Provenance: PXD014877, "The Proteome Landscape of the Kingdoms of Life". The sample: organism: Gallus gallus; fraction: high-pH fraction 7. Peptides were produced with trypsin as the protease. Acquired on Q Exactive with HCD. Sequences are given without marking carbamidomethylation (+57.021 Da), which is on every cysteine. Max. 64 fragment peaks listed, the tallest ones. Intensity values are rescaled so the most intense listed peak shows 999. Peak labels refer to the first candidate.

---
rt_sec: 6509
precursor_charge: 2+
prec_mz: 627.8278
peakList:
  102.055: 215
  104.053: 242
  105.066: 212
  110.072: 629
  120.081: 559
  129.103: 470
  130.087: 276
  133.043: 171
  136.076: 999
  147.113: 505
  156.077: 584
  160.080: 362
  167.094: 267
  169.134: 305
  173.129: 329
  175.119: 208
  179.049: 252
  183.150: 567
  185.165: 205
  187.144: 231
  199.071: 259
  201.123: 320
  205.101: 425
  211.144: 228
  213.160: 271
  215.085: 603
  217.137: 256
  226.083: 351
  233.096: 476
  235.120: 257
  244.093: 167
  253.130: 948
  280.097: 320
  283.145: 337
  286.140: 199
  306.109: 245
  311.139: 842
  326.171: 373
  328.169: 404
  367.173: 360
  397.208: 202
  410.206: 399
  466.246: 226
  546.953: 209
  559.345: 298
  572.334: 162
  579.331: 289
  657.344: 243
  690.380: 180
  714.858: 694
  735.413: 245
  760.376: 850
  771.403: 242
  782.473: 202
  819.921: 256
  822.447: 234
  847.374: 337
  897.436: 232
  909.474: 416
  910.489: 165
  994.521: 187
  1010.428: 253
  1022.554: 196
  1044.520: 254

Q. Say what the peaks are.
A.
mz,ion
104.053,Imm-M
110.072,Imm-H
156.077,y1
205.101,a2
215.085,b2-H2O
233.096,b2
235.120,y2-H2O
253.130,y2
328.169,b3-H2O
367.173,y3
466.246,y4
579.331,y5
735.413,y7
771.403,b8-H2O
822.447,y8
909.474,y9
1022.554,y10

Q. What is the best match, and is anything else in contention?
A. MTLSSGVLVNPH
Assignment confidence: firm, 99%
Other possibilities: -

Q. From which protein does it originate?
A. Activating signal cointegrator 1 (TRIP4, A0A8V0ZUQ7, Gallus gallus), residues 473 to 484.

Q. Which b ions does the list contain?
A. b2.